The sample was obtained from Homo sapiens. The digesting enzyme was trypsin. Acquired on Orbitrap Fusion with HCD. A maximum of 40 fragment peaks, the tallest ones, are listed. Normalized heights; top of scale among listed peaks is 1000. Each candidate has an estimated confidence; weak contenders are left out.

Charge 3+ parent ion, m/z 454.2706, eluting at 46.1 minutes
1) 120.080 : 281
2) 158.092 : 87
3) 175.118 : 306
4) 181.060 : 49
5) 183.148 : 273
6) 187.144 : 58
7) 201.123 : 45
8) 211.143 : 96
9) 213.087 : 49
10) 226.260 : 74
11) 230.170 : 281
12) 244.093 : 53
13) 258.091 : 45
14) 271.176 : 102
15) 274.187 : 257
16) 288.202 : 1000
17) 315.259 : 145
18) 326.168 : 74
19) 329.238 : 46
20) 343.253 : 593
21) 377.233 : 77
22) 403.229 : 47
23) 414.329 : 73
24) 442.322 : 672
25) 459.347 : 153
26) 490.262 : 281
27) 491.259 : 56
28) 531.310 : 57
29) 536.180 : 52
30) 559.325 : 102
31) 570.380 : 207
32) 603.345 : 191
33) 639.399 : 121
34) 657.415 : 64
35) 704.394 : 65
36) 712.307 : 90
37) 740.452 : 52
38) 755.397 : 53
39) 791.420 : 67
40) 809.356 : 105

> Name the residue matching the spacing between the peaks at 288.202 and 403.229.
The gap equals 115.027 and corresponds to aspartate (D), which has a residue mass of 115.027.

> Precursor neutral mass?
Result 1359.790 Da; calc: (m/z − 1.00728) × 3.

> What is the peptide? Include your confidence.
(tmt)-LVQSTLSDLR
Confidence: 0.99

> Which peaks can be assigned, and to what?
288.202	y2
442.322	b2
343.253	b1
175.118	y1
230.170	tag ion
490.262	y4
570.380	b3
603.345	y5
315.259	a1
639.399	b4-H2O
271.176	y2-NH3
158.092	y1-NH3
414.329	a2
791.420	y7
704.394	y6
657.415	b4
740.452	b5-H2O
403.229	y3
201.123	int LS

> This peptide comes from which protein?
Sulfiredoxin-1 (SRXN1, Q9BYN0), residues 117 to 126.

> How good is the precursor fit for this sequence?
The theoretical value, m/z 454.2714, yields a relative error of -1.8 ppm.